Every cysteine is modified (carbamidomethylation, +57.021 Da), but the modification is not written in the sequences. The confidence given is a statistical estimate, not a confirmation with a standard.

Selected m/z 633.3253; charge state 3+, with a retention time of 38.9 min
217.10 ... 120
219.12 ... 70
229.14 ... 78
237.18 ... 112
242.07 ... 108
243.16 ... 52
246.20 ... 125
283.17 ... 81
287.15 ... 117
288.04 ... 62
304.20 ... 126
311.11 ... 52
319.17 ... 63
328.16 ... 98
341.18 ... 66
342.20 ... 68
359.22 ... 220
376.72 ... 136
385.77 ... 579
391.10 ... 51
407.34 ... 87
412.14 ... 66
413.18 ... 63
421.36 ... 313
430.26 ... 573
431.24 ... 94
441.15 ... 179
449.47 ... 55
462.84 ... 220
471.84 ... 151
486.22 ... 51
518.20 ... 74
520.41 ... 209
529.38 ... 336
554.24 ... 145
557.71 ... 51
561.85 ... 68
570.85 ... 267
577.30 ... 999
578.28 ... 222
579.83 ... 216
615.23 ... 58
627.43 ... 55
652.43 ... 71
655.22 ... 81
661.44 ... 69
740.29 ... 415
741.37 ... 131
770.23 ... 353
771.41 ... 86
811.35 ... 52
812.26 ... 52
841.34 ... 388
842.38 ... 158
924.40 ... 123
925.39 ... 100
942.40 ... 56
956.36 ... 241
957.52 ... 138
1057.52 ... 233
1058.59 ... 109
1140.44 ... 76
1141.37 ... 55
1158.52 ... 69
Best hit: FRHLTDATDTYFAIAR
Certainty: firm, 99%
Modified residues: none
Formula: C86H128N24O25
Monoisotopic mass: 1896.9482 Da
Matched intensity: 79%
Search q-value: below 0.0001
From protein: 5-methyltetrahydropteroyltriglutamate--homocysteine methyltransferase (metE, P80877)
Position in protein: 85-100
Neutral mass: 1896.954 Da
Order not fixed by the main ion series: F1-R2, A7-T8, D9-T10, A15-R16
Matched peaks: 229.14: y2-NH3; 246.20: y2; 287.15: b2-NH3; 304.20: b2; 328.16: b5²⁺; 341.18: y3-H2O; 342.20: y3-NH3; 359.22: y3; 385.77: b6²⁺; 421.36: b7²⁺ or y7²⁺; 430.26: y4; 431.24: y4 isotope; 441.15: b3; 462.84: b8-H2O²⁺; 471.84: b8²⁺; 520.41: b9-H2O²⁺ or y9-H2O²⁺; 529.38: y9²⁺ or b9²⁺; 554.24: b4; 570.85: b10-H2O²⁺; 577.30: y5; 578.28: y5 isotope; 579.83: b10²⁺; 652.43: b11-H2O²⁺; 655.22: b5; 661.44: b11²⁺; 740.29: y6; 741.37: y6 isotope; 770.23: b6 or b13²⁺; 841.34: b7 or y7; 924.40: b8-H2O; 942.40: b8; 956.36: y8; 957.52: y8 isotope; 1057.52: y9 or b9; 1140.44: b10-H2O; 1141.37: b10-H2O isotope; 1158.52: b10

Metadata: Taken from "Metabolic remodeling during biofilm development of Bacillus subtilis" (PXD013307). Species sampled: Bacillus subtilis subsp. subtilis NCIB 3610 = ATCC 6051 = DSM 10. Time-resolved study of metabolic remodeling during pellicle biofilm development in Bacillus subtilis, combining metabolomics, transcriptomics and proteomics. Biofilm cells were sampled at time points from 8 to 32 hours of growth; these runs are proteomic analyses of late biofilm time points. The sample: strain: NCIB 3610; material: pellicle biofilm cells; time: 32 h. The digesting enzyme was trypsin. MS2 fragmentation method: HCD. Fragment m/z values are accurate only to about 0.5.